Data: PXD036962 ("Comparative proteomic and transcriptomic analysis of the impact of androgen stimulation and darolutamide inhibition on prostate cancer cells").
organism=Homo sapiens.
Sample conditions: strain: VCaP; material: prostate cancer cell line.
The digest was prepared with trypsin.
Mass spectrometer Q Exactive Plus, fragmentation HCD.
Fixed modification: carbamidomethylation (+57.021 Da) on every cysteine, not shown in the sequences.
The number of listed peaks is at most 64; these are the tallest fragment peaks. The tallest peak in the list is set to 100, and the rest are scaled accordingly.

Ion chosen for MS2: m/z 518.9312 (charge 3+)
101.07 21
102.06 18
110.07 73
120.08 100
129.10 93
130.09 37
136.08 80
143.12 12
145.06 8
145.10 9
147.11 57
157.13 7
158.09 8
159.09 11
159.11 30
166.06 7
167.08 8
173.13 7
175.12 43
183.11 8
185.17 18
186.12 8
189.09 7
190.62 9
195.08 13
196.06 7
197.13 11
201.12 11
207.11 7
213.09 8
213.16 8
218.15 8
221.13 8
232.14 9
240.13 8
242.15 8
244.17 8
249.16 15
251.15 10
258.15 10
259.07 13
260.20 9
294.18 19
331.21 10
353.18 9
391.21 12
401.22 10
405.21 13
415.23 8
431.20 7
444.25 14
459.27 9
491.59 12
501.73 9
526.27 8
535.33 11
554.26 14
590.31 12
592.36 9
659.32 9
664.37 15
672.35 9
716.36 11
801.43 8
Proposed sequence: EM[+15.9949]VHLQHELQFK
Match probability: 99%
Alternatives: n/a
Error: +3.7 ppm; Explained intensity: 48%; Cleavages seen: 6 of 11; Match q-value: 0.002; Protein: Protein KIBRA (WWC1, Q8IX03); Residues: 177-188; Taxon: Homo sapiens; Observed mass: 1553.772 Da
Fragment annotation:
101.07 21 Imm-Q
102.06 18 a1
110.07 73 Imm-H
120.08 100 Imm-F
129.10 93 y1-H2O
130.09 37 y1-NH3
136.08 80 ?
143.12 12 ?
145.06 8 ?
145.10 9 ?
147.11 57 y1
157.13 7 ?
158.09 8 ?
159.09 11 ?
159.11 30 ?
166.06 7 ?
167.08 8 ?
173.13 7 ?
175.12 43 ?
183.11 8 ?
185.17 18 ?
186.12 8 ?
189.09 7 ?
190.62 9 ?
195.08 13 ?
196.06 7 ?
197.13 11 ?
201.12 11 ?
207.11 7 ?
213.09 8 b2-CH4SO
213.16 8 ?
218.15 8 ?
221.13 8 ?
232.14 9 ?
240.13 8 ?
242.15 8 ?
244.17 8 ?
249.16 15 ?
251.15 10 ?
258.15 10 ?
259.07 13 b2-H2O
260.20 9 ?
294.18 19 y2
331.21 10 ?
353.18 9 ?
391.21 12 ?
401.22 10 y6++
405.21 13 y3-NH3
415.23 8 ?
431.20 7 ?
444.25 14 ?
459.27 9 ?
491.59 12 ?
501.73 9 b8-H2O++
526.27 8 ?
535.33 11 y4
554.26 14 ?
590.31 12 y9++
592.36 9 ?
659.32 9 ?
664.37 15 y5
672.35 9 ?
716.36 11 ?
801.43 8 y6